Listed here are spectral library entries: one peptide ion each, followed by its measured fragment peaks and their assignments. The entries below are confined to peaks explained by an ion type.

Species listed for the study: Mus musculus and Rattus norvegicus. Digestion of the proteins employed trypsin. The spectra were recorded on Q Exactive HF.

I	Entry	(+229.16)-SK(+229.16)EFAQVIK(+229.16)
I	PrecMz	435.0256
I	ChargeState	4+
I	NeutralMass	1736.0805
| M/Z | abundance | Ion |
| :--- | :--- | :--- |
| 120.080 | 620 | imm(F) |
| 230.169 | 605 | whole tag |
| 317.201 | 47 | b1 |
| 337.731 | 68 | b2^2+ |
| 376.273 | 999 | y1 |
| 402.252 | 536 | b3^2+ |
| 475.786 | 454 | b4^2+ |
| 489.357 | 620 | y2 |
| 511.305 | 519 | b5^2+ |
| 575.334 | 624 | b6^2+ |
| 588.425 | 191 | y3 |
| 624.868 | 64 | b7^2+ |
//
Confidence: high

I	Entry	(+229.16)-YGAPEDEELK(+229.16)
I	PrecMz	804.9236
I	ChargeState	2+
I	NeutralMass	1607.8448
| M/Z | abundance | Ion |
| :--- | :--- | :--- |
| 136.075 | 59 | imm(Y) |
| 226.118 | 55 | GAP internal |
| 230.169 | 999 | whole tag |
| 365.237 | 167 | a1 |
| 376.273 | 245 | y1 |
| 393.231 | 234 | b1 |
| 450.252 | 189 | b2 |
| 489.358 | 63 | y2 |
| 493.295 | 69 | a3 |
| 521.291 | 224 | b3 |
| 747.444 | 106 | y4 |
| 862.412 | 183 | b6 |
| 1088.561 | 187 | y7 |
//
Confidence: high

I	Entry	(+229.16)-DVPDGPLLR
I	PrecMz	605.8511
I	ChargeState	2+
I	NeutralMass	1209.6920
| M/Z | abundance | Ion |
| :--- | :--- | :--- |
| 155.080 | 176 | GP internal |
| 158.091 | 130 | y1-17 |
| 175.118 | 349 | y1 |
| 213.086 | 60 | PD internal |
| 230.169 | 999 | whole tag |
| 268.164 | 55 | GPL internal |
| 270.106 | 48 | PDG internal |
| 345.195 | 590 | b1 |
| 416.268 | 192 | a2 |
| 444.263 | 395 | b2 |
| 538.330 | 43 | y5-17 |
| 555.358 | 870 | y5 |
| 656.342 | 562 | b4 |
| 713.362 | 189 | b5 |
| 767.434 | 116 | y7 |
| 866.500 | 157 | y8 |
| 923.497 | 57 | b7 |
//
Confidence: high

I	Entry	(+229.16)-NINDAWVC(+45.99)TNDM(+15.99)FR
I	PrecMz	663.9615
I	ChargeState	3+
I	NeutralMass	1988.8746
| M/Z | abundance | Ion |
| :--- | :--- | :--- |
| 120.080 | 164 | imm(F) |
| 158.091 | 72 | y1-17 |
| 159.091 | 999 | imm(W) |
| 175.118 | 164 | y1 |
| 230.076 | 41 | ND internal |
| 230.169 | 291 | whole tag |
| 316.216 | 71 | a1 |
| 322.186 | 66 | y2 |
| 344.211 | 373 | b1 |
| 405.221 | 138 | y3-64 |
| 429.300 | 85 | a2 |
| 457.294 | 139 | b2 |
| 520.248 | 38 | y4-64 |
| 571.336 | 91 | b3 |
| 634.289 | 85 | y5-64 |
| 669.337 | 43 | b4-17 |
| 686.363 | 781 | b4 |
| 698.289 | 59 | y5 |
| 735.338 | 84 | y6-64 |
| 757.400 | 699 | b5 |
| 799.339 | 63 | y6 |
| 884.334 | 351 | y7-64 |
| 915.483 | 73 | a6 |
| 943.478 | 194 | b6 |
| 948.331 | 248 | y7 |
| 983.400 | 140 | y8-64 |
| 1047.403 | 80 | y8 |
//
Confidence: high

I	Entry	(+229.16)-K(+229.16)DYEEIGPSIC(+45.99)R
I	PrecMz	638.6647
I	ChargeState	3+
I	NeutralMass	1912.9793
| M/Z | abundance | Ion |
| :--- | :--- | :--- |
| 136.075 | 79 | imm(Y) |
| 155.080 | 171 | GP internal |
| 158.091 | 173 | y1-17 |
| 175.118 | 312 | y1 |
| 224.101 | 166 | GPS-18 internal |
| 230.169 | 999 | whole tag |
| 242.111 | 161 | GPS internal |
| 294.216 | 71 | b1^2+ |
| 307.087 | 158 | y2-17 |
| 324.113 | 77 | y2 |
| 351.729 | 763 | b2^2+ |
| 497.781 | 224 | b4^2+ |
| 562.301 | 522 | b5^2+ |
| 618.844 | 169 | b6^2+ |
| 632.659 | 229 | parent-18^3+ |
| 647.354 | 244 | b7^2+ |
| 678.305 | 248 | y6 |
| 730.392 | 73 | b9-18^2+ |
| 739.397 | 177 | b9^2+ |
| 791.387 | 95 | y7 |
| 920.426 | 87 | y8 |
| 1212.530 | 86 | y10 |
//
Confidence: high